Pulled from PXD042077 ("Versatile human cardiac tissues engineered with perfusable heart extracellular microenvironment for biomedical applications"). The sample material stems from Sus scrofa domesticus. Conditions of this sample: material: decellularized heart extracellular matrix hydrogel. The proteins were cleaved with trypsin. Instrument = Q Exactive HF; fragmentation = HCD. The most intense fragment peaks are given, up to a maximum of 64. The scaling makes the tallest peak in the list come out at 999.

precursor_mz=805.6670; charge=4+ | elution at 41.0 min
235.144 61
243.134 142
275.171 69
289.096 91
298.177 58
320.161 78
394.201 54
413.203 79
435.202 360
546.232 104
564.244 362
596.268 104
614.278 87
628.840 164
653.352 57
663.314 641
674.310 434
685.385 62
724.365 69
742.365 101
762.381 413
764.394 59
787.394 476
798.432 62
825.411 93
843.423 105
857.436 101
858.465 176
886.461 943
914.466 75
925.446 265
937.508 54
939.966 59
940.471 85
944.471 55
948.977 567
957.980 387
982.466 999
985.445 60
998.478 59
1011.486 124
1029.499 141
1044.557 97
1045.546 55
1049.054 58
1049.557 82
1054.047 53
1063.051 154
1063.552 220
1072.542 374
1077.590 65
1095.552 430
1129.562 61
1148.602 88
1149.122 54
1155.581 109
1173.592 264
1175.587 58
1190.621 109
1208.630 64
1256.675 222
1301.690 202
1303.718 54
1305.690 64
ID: TRETADLVWTKPLSDGGSPILGYVVEC(+57.02)QK, probability 0.99
Modified residues: carbamidomethylation on C27; Precursor mass error: +3.3 ppm; Intensity explained: 77%; Bonds covered: 18 of 28; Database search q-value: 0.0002; Measured neutral mass: 3218.639 Da; Order not shown by the fragments: T1-D6, P12-D15, Q28-K29
Ion assignments:
y2 275.171
int(C(+57.02)Q) 289.096
int(PLS) 298.177
int(GYV) 320.161
b7(2+) 394.201
int(PLSD) 413.203
y3 435.202
y4-18 546.232
y4 564.244
y11(2+) 653.352
y5 663.314
b6 674.310
y6 762.381
b7 787.394
b15(2+) 857.436
a8 858.465
b8 886.461
b17(2+) 914.466
y7 925.446
b18-18(2+) 948.977
b18(2+) 957.980
y8 982.466
b20-18(2+) 1054.047
b20(2+) 1063.051
b20(2+) 13C 1063.552
b9 1072.542
y9 1095.552
b10-18 1155.581
b10 1173.592
y10-18 1190.621
y10 1208.630
b11 1301.690
y11 1305.690